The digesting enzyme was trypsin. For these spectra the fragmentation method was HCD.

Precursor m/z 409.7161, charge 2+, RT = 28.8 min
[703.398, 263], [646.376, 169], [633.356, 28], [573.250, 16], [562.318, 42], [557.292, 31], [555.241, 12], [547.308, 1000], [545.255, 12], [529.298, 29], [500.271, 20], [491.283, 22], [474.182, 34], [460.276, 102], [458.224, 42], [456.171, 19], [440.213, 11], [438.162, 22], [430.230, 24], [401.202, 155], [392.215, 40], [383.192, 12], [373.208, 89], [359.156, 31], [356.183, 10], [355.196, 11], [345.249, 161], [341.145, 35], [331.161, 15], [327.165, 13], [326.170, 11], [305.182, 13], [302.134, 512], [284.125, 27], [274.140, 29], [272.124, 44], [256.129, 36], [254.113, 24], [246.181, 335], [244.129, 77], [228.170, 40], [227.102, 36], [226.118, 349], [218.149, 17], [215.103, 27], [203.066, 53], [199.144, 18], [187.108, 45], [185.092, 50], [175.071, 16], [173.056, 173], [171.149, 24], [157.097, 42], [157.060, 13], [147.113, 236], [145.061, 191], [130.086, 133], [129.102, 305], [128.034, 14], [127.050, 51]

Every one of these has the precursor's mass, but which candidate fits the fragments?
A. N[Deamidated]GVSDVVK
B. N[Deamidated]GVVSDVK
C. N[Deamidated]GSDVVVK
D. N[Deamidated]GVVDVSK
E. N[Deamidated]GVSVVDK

Option A. A count of matched b and y ions gives 12 for A, 9 for B, 8 for C, 6 for D and 10 for E.

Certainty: 99%
Marked peaks:
- y1-H2O, 129.10
- y1-NH3, 130.09
- a2, 145.06
- y1, 147.11
- internal-GV, 157.10
- internal-VV-CO, 171.15
- b2, 173.06
- internal-SD-CO, 175.07
- internal-VS, 187.11
- internal-VV, 199.14
- internal-SD, 203.07
- internal-DV, 215.10
- y2-H2O, 228.17
- a3, 244.13
- y2, 246.18
- b3-H2O, 254.11
- b3, 272.12
- internal-VSD-H2O, 284.13
- internal-VSD, 302.13
- a4, 331.16
- b4-H2O, 341.15
- y3, 345.25
- b4, 359.16
- parent-NH3 2+, 401.20
- b5-H2O, 456.17
- y4, 460.28
- b5, 474.18
- y5-H2O, 529.30
- a6, 545.26
- y5, 547.31
- b6-H2O, 555.24
- b6, 573.25
- y6, 646.38
- y7, 703.40